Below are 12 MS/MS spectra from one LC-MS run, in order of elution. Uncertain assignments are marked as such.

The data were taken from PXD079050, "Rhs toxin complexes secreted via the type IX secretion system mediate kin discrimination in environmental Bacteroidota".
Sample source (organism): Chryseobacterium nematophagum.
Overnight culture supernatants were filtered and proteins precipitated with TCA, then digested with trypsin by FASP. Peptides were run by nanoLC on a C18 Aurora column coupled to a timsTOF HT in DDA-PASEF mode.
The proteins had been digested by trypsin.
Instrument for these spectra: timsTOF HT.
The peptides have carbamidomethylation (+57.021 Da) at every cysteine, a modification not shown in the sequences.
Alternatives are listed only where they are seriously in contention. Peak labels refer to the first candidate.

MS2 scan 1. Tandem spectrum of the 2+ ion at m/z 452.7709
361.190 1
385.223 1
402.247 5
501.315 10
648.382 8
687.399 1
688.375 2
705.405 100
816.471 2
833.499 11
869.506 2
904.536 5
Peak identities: 402.247 [y3 +LNR], 501.315 [y4 +V], 648.382 [y5 +F], 705.405 [y6 +G], 833.499 [y7 +K], 385.223 [y3-NH3], 688.375 [y6-NH3], 816.471 [y7-NH3], 904.536 [precursor]
Rank 1: AKGFVLNR, 0.99
Elemental formula: C41H69N13O10; Intensity explained: 97%

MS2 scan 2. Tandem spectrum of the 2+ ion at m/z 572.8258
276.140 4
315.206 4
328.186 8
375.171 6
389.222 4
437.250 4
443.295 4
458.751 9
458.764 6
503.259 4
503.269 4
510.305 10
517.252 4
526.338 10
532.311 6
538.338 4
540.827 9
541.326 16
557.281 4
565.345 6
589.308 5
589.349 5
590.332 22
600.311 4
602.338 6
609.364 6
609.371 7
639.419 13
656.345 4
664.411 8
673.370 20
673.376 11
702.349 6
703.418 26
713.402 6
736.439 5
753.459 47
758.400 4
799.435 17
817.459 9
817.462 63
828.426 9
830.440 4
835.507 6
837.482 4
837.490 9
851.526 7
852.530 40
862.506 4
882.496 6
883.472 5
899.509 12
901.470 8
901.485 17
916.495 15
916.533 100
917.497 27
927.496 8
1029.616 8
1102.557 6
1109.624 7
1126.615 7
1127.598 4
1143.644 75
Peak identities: 315.206 [y3 +APK], 443.295 [y4 +K], 590.332 [y5 +M[+15.9949]], 703.418 [y6 +I], 817.459 [y7 +N], 916.533 [y8 +V], 458.764 [y8++], 1029.616 [y9 +I], 328.186 [b3 +DIV], 702.349 [b6 +NIM[+15.9949]], 830.440 [b7 +K], 901.485 [b8 +A], 526.338 [y5-CH4SO], 639.419 [y6-CH4SO], 753.459 [y7-CH4SO], 852.530 [y8-CH4SO], 899.509 [y8-NH3], 837.482 [b8-CH4SO], 883.472 [b8-H2O], 540.827 [precursor-CH4SO++], 375.171 [int(NIM[+15.9949])], 389.222 [int(IM[+15.9949]K)]
Rank 1: DIVNIM[+15.9949]KAPK, 0.99
Elemental formula: C50H89N13O15S; Intensity explained: 45%

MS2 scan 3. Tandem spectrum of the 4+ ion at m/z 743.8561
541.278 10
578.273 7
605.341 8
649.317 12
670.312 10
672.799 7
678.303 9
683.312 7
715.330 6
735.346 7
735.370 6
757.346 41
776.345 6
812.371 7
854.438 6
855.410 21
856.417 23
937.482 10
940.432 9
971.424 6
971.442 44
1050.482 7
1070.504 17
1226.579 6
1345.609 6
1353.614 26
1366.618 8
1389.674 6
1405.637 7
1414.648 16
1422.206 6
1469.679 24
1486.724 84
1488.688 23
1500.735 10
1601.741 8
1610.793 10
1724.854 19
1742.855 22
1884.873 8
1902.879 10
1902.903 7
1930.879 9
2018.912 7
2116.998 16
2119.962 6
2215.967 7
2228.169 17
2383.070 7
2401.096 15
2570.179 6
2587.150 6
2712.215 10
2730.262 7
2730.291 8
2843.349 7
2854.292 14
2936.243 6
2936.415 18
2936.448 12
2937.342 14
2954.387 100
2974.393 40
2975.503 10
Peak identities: 541.278 [y4], 670.312 [y5 +E], 757.346 [y6 +S], 856.417 [y7 +V], 971.442 [y8 +D], 1070.504 [y9 +V], 672.799 [y11++ +NC], 1930.879 [y16], 2401.096 [y21], 2730.262 [y24 +KNS], 2843.349 [y25 +I], 854.438 [b8], 1742.855 [b16], 1902.879 [b17 +C], 2116.998 [b19 +VD], 2215.967 [y19-NH3], 2383.070 [y21-H2O], 937.482 [b9-H2O], 1610.793 [b15-H2O], 1724.854 [b16-H2O], 1884.873 [b17-H2O], 1050.482 [b19-NH3++]
Rank 1: EIKNSPANTSTKDLENCVDVSEHQEK, 0.99
Elemental formula: C121H198N36O49S; Intensity explained: 33%; Source protein: Thiol-activated cytolysin (D1632_04110, A0A3M7LGC3)

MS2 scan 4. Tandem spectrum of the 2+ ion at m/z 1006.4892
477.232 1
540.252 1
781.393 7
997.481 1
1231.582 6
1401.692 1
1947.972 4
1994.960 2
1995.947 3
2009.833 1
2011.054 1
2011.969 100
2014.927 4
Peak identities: 477.232 [y4], 1231.582 [y11], 1401.692 [y13 +GI], 540.252 [b4], 781.393 [b7 +AGI], 997.481 [precursor-H2O++], 2011.969 [precursor]
Rank 1: M[+15.9949]KTYAGIPEENATLENSK, 0.60

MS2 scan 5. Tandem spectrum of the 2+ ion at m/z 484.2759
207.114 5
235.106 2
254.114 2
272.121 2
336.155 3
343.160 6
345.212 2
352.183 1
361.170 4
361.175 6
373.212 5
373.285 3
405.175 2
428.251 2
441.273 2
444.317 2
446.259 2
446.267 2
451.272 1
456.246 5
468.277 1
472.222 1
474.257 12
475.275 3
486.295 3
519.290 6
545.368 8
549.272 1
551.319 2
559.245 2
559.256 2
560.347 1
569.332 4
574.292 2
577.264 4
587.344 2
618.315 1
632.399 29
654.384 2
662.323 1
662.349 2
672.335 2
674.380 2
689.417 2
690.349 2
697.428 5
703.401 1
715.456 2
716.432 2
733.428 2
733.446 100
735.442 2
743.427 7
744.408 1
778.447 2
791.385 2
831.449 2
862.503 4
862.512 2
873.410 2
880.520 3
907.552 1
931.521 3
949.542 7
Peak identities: 373.285 [y3 +ILK], 444.317 [y4 +A], 545.368 [y5 +T], 632.399 [y6 +S], 733.446 [y7 +T], 880.520 [y8 +F], 235.106 [b2 +SF], 336.155 [b3 +T], 716.432 [y7-NH3], 862.503 [y8-H2O], 405.175 [b4-H2O], 577.264 [b6-H2O], 690.349 [b7-H2O], 207.114 [a2], 475.275 [precursor-H2O++], 361.175 [int(TSTA)], 373.212 [int(STAI)]
Rank 1: SFTSTAILK, 0.99
Elemental formula: C44H74N10O14; Intensity explained: 60%

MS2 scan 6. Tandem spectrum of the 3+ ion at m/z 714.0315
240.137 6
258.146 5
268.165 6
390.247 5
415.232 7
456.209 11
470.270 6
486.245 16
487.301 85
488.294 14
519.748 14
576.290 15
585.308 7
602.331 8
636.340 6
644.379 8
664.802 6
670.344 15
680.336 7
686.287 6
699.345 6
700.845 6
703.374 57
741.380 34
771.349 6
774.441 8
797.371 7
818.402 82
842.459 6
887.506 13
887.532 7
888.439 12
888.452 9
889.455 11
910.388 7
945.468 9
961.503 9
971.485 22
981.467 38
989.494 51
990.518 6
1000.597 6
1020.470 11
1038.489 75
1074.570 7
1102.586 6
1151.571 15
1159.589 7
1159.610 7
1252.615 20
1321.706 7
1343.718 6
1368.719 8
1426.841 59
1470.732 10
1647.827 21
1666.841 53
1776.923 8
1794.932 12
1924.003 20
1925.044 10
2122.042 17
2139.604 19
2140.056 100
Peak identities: 390.247 [y3 +SRK], 487.301 [y4 +P], 602.331 [y5 +D], 703.374 [y6 +T], 818.402 [y7 +D], 981.467 [y8 +Y], 1038.489 [y9 +G], 519.748 [y9++], 1151.571 [y10 +L], 576.290 [y10++], 1252.615 [y11 +T], 1470.732 [y13 +AF], 1666.841 [y15 +PV], 1794.932 [y16 +K], 1924.003 [y17 +E], 670.344 [b6], 741.380 [b7 +A], 888.452 [b8 +F], 989.494 [b9 +T], 1102.586 [b10 +L], 1159.610 [b11 +G], 470.270 [y4-NH3], 585.308 [y5-NH3], 1020.470 [y9-H2O], 1776.923 [y16-H2O], 889.455 [y16-NH3++], 456.209 [b4-H2O], 971.485 [b9-H2O], 486.245 [b9-H2O++], 961.503 [a9], 2140.056 [precursor], 240.137 [int(EK-H2O)], 258.146 [int(EK)], 268.165 [int(PVA)]
Rank 1: TDEKPVAFTLGYDTDPSRK, 0.99
Elemental formula: C94H146N24O33; Intensity explained: 73%

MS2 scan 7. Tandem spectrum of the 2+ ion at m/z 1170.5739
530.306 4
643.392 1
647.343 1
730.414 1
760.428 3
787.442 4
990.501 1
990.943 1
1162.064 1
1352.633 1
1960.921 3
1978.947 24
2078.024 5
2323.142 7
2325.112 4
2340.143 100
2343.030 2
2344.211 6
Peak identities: 530.306 [y4], 643.392 [y5 +I], 730.414 [y6 +S], 787.442 [y7 +G], 1352.633 [y12], 1978.947 [y18], 2078.024 [y19 +V], 647.343 [b6], 760.428 [b7 +L], 990.501 [y9-NH3], 1960.921 [y18-H2O], 1162.064 [precursor-NH3++], 2340.143 [precursor]
Rank 1: VYVPTSLNNNACGYGSIQNIR, 0.90
Elemental formula: C100H158N30O33S; Intensity explained: 88%; Source protein: RagB/SusD family nutrient uptake outer membrane protein (D1632_13010, A0A3M7L919)

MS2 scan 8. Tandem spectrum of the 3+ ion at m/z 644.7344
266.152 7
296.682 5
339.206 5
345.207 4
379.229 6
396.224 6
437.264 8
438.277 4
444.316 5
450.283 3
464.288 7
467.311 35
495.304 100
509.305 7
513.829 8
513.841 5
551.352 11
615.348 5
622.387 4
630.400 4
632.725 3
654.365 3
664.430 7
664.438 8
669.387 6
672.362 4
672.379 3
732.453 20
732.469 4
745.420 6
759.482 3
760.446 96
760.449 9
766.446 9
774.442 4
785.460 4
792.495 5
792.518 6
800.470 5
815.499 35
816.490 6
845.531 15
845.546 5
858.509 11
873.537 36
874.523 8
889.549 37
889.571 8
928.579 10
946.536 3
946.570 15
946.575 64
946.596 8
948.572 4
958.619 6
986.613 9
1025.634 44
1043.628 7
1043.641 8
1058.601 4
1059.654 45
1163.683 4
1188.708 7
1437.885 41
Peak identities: 438.277 [y3 +YKK], 551.352 [y4 +L], 664.438 [y5 +L], 792.495 [y6 +Q], 889.549 [y7 +P], 946.570 [y8 +G], 1059.654 [y9 +L], 622.387 [y11++ +AI], 1437.885 [y13 +PP], 495.304 [b5], 296.682 [b6++ +P], 345.207 [b7++ +P], 760.446 [b8 +A], 873.537 [b9 +I], 437.264 [b9++], 986.613 [b10 +L], 1043.641 [b11 +G], 672.379 [b7-NH3], 1025.634 [b11-H2O], 467.311 [a5], 732.453 [a8], 845.531 [a9], 958.619 [a10], 396.224 [int(LGPQ)], 615.348 [int(PQLLY)]
Rank 1: RGAPIPPAILGPQLLYKK, 0.99
Elemental formula: C92H154N24O21; Intensity explained: 64%

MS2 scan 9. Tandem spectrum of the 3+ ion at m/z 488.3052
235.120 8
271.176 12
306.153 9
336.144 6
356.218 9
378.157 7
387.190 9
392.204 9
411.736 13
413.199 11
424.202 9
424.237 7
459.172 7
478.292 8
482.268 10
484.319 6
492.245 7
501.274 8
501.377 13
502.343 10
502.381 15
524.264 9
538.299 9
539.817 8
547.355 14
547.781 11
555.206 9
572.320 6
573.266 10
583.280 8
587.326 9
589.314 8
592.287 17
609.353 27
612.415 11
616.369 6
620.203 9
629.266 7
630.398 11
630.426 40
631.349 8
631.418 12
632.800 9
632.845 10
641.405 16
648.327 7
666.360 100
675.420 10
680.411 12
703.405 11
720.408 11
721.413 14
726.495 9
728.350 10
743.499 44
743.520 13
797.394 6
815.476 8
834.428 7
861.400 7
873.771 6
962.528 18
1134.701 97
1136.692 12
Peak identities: 501.377 [y4], 630.426 [y5 +E], 743.499 [y6 +I], 1134.701 [y9 +PFF], 675.420 [y11++ +SK], 720.408 [b6], 962.528 [b8 +IE], 612.415 [y5-H2O], 815.476 [b7-H2O], 356.218 [int(IEL)]
Rank 1: LSKPFFIELLKK, 0.90
Elemental formula: C73H119N15O16; Intensity explained: 30%; Source protein: Crp/Fnr family transcriptional regulator (D1632_11160, A0A3M7LC76)

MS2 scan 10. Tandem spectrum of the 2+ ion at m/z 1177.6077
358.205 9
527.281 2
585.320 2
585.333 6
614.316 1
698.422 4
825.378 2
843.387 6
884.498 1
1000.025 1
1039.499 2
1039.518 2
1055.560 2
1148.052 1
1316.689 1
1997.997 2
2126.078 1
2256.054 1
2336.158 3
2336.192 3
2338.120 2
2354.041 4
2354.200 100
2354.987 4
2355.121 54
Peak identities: 358.205 [y3 +PNK], 585.333 [y5 +QV], 698.422 [y6 +I], 884.498 [y7 +W], 1997.997 [y20], 2126.078 [y21 +Q], 527.281 [b5], 614.316 [b6 +S], 843.387 [b9 +GGD], 1039.499 [b11 +PV], 825.378 [b9-H2O], 2354.200 [precursor]
Rank 1: LDQGLSGGDPVGTTATWIQVPNK, 0.90
Elemental formula: C103H164N28O35; Intensity explained: 63%; Source protein: DUF839 domain-containing protein (D1632_10020, A0A3M7LEI0)

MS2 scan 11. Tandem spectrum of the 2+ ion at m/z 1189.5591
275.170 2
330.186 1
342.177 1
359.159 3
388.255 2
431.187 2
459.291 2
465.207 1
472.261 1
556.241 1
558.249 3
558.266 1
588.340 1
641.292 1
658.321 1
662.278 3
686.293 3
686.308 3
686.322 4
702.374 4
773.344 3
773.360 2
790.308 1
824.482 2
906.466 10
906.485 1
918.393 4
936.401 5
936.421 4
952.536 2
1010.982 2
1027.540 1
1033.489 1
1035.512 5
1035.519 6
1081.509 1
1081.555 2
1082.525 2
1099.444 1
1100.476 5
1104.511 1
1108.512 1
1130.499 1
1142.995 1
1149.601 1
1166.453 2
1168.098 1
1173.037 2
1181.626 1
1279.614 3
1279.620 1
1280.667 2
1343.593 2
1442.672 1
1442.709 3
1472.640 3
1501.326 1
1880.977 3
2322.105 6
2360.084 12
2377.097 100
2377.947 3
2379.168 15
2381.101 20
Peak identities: 275.170 [y2 +QK], 388.255 [y3 +L], 459.291 [y4 +A], 588.340 [y5 +E], 702.374 [y6 +N], 906.466 [y8 +GF], 1035.512 [y9 +E], 1279.620 [y11 +MI], 1442.709 [y12 +Y], 1081.509 [y19++], 359.159 [b4], 558.249 [b6 +AQ], 686.308 [b7 +Q], 773.344 [b8 +S], 936.401 [b9 +Y], 1343.593 [b12 +YMI], 1472.640 [b13 +E], 1130.499 [y20-NH3++], 918.393 [b9-H2O], 342.177 [int(AAAQ)]
Rank 1: TDAAAQQSYYMIEGFNEALQK, 0.99
Elemental formula: C104H156N26O36S; Intensity explained: 21%; Source protein: Uncharacterized protein (D1632_15750, A0A3M7LAF3)

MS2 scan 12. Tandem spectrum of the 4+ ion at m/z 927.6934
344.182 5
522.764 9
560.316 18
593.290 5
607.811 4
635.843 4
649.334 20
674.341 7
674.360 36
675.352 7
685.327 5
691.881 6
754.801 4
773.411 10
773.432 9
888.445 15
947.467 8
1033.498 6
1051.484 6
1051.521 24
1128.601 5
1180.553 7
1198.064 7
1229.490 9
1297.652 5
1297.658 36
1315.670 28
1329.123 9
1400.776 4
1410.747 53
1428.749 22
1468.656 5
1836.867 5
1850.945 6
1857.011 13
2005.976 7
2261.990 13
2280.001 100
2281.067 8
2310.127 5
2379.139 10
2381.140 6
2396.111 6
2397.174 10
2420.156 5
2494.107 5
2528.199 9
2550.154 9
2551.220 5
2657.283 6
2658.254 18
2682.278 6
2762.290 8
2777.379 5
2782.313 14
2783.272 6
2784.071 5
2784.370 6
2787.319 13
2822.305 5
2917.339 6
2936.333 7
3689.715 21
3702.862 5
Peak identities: 560.316 [y5], 674.360 [y6 +N], 773.432 [y7 +V], 888.445 [y8 +D], 1051.521 [y9 +Y], 1180.553 [y10 +E], 2280.001 [y20], 2494.107 [y22 +TL], 947.467 [b8], 522.764 [b9++ +P], 607.811 [b11++ +LG], 1315.670 [b12 +T], 1428.749 [b13 +L], 2310.127 [b21], 2397.174 [b22 +S], 2528.199 [b23 +M], 2657.283 [b24 +E], 1329.123 [b24++], 1033.498 [y9-H2O], 2261.990 [y20-H2O], 1297.658 [b12-H2O], 649.334 [b12-H2O++], 1410.747 [b13-H2O], 2379.139 [b22-H2O], 2917.339 [b26-H2O]
Rank 1: LLYGHYAEPLGTLPQADHFGESMEYDVNGNITR, 0.90
Elemental formula: C165H243N43O53S; Intensity explained: 63%; Source protein: RHS repeat-associated core domain-containing protein (D1632_15395, A0A3M7L9P9)